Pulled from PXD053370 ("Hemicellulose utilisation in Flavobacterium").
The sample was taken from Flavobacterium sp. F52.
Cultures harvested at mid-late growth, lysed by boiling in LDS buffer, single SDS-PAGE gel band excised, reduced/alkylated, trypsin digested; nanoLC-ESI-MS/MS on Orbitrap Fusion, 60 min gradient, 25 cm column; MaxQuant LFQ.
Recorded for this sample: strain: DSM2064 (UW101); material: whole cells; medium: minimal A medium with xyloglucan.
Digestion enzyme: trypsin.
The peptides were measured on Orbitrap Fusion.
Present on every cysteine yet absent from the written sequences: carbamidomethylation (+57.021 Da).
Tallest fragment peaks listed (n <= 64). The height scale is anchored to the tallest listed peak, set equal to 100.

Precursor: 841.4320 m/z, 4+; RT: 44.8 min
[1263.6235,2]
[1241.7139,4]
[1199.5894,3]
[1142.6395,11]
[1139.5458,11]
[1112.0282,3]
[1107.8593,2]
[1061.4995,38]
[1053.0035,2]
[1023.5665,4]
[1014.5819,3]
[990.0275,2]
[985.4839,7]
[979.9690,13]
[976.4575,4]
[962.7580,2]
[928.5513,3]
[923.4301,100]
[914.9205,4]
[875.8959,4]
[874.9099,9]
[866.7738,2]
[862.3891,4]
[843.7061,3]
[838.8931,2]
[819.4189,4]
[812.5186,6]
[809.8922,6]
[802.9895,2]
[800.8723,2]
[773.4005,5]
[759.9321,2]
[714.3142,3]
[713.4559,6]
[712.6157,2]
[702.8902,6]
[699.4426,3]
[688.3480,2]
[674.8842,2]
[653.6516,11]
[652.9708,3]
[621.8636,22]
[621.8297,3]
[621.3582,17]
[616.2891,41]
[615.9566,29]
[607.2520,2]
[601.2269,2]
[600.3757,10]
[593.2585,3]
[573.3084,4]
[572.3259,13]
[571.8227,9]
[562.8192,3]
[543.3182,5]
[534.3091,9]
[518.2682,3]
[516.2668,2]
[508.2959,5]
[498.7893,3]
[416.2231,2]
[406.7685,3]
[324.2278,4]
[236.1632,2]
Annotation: y4 at 516.2668 | y6 at 773.4005 | y8 at 985.4839 | y14 2+ at 874.9099 | y15 2+ at 923.4301 | y15 3+ at 615.9566 | y16 2+ at 979.9690 | y16 3+ at 653.6516 | y17 2+ at 1061.4995 | y19 2+ at 1139.5458 | b3 at 324.2278 | b5 at 600.3757 | b6 at 713.4559 | b7 at 812.5186 | b9 at 1014.5819 | b11 at 1142.6395 | b12 at 1241.7139 | y13-NH3 2+ at 800.8723 | y15-NH3 2+ at 914.9205 | y17-NH3 2+ at 1053.0035 | internal-PMQDE at 601.2269 | internal-PIIYLV at 699.4426 | internal-PMQDEI at 714.3142 | y15 3+ isotope at 616.2891
Peptide: LPIIYLVDSAGVYLPMQDEIFPDKEHFGR
Certainty: very strong
Calculated mass: 3361.7057 Da
Explained intensity: 65%
Bonds covered: 14 of 28
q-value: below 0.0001
Order not shown by the fragments: L1-I3, I4-Y5, D8-S9, M16-F21, P22-D23, K24-E25, H26-R29